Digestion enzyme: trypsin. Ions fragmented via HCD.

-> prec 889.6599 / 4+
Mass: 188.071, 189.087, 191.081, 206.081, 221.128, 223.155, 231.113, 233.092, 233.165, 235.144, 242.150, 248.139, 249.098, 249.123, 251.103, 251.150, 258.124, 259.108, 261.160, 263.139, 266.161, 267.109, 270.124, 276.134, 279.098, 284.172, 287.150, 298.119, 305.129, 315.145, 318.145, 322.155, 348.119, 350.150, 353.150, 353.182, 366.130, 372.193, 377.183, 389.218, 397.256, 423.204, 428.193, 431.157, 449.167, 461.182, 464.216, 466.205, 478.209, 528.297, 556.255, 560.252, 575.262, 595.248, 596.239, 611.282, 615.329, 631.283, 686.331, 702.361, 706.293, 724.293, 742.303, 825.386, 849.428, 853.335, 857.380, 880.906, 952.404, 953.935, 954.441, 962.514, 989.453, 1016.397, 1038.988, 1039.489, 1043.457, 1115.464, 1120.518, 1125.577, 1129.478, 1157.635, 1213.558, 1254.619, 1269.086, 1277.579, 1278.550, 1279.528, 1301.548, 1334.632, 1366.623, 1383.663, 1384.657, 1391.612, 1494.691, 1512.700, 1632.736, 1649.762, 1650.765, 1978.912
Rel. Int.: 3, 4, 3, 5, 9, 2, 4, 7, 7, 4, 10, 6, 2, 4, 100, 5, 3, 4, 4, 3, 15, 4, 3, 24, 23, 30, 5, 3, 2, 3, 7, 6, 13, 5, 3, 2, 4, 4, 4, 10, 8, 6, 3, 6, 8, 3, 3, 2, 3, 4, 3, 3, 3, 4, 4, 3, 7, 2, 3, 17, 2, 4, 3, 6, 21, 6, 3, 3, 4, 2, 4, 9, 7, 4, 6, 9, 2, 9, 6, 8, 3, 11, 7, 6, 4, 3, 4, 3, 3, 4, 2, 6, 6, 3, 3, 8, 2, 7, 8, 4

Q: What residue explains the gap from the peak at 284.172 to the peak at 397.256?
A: Difference 113.084, in line with leucine or isoleucine (L/I) (residue mass 113.084).

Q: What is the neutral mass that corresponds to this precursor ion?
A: Take the m/z, subtract 1.00728, multiply what remains by 4, and you get 3554.610 Da.

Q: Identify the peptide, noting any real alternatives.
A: DYSTFQFLQWYVAEQHEEEYLFSSMLHK
Confidence: very high, 99%

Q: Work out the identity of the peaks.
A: y2 = 284.172, y3 = 397.256, y4 = 528.297, y5 = 615.329, y6 = 702.361, y7 = 849.428, y8 = 962.514, y9 = 1125.577, y10 = 1254.619, y11 = 1383.663, y12 = 1512.700, y13++ = 825.386, y15++ = 953.935, y16++ = 989.453, y17++ = 1038.988, y18++ = 1120.518, y19++ = 1213.558, y20++ = 1277.579, b2 = 279.098, b3 = 366.130, b6 = 742.303, b13 = 1649.762, y2-H2O = 266.161, y11-NH3 = 1366.623, y12-H2O = 1494.691, y14-NH3++ = 880.906, y20-NH3++ = 1269.086, b3-H2O = 348.119, b4-H2O = 449.167, b5-H2O = 596.239, b6-H2O = 724.293, b13-NH3 = 1632.736, a2 = 251.103, internal ST = 189.087, internal TF-CO = 221.128, internal LH-CO = 223.155, internal TF-H2O = 231.113, internal FL-CO = 233.165, internal YV-CO = 235.144, internal LQ = 242.150, internal FQ-CO = 248.139, internal HE-H2O = 249.098, internal TF = 249.123, internal LH = 251.150, internal FL = 261.160, internal YV = 263.139, internal HE = 267.109, internal FQ = 276.134, internal QW-CO = 287.150, internal QW = 315.145, internal WY-CO = 322.155, internal WY = 350.150, internal TFQ = 377.183, internal QFL = 389.218, internal FQF = 423.204, internal STFQ = 464.216, internal AEQH = 466.205, internal QWY = 478.209, y15++ isotope = 954.441, y17++ isotope = 1039.489, y11 isotope = 1384.657, b13 isotope = 1650.765

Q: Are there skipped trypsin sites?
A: No missed sites.

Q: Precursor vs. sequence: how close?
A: The calculated value is m/z 889.6605, and the resulting error is -0.7 ppm.